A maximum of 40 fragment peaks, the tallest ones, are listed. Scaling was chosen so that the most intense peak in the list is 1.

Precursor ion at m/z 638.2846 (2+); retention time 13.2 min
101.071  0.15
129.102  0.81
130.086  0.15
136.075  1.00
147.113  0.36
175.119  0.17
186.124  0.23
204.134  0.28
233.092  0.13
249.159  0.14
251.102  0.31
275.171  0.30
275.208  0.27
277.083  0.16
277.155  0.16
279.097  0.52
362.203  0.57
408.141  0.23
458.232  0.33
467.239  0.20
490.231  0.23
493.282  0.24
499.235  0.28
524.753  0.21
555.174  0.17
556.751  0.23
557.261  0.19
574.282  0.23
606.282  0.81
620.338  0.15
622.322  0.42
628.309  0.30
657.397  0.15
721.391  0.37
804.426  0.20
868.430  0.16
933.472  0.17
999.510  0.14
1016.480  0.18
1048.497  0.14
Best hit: YDEM[+15.9949]VEAM[+15.9949]KK [0.99]
Chemical formula: C53H86N12O20S2; Calculated mass: 1274.5523 Da; Precursor mass error: +1.9 ppm; Explained intensity: 68%; Cleavages seen: 8 of 9; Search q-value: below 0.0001; Protein: 14-3-3 protein epsilon (100114066, A0A7M7H8P9); Position in protein: 20-29; Organism: Nasonia vitripennis; Neutral mass: 1274.555 Da
Matched peaks: 129.102 = y1-H2O, 130.086 = y1-NH3, 136.075 = Imm-Y, 147.113 = y1, 251.102 = a2, 275.208 = y2, 277.083 = int EM[+15.9949], 279.097 = b2, 408.141 = b3, 467.239 = y8-CH4SO++, 490.231 = y8-H2O++, 493.282 = y4, 499.235 = y8++, 524.753 = y9-CH4SO++, 555.174 = b4, 556.751 = y9++, 606.282 = prec-CH4SO++, 622.322 = y5, 657.397 = y6-CH4SO, 721.391 = y6, 804.426 = y7-CH4SO, 868.430 = y7, 933.472 = y8-CH4SO, 1048.497 = y9-CH4SO

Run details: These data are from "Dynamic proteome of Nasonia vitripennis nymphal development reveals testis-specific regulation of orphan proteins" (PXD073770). The sample under study is from Nasonia vitripennis. enzyme=trypsin. Note that the instrument was Q Exactive HF.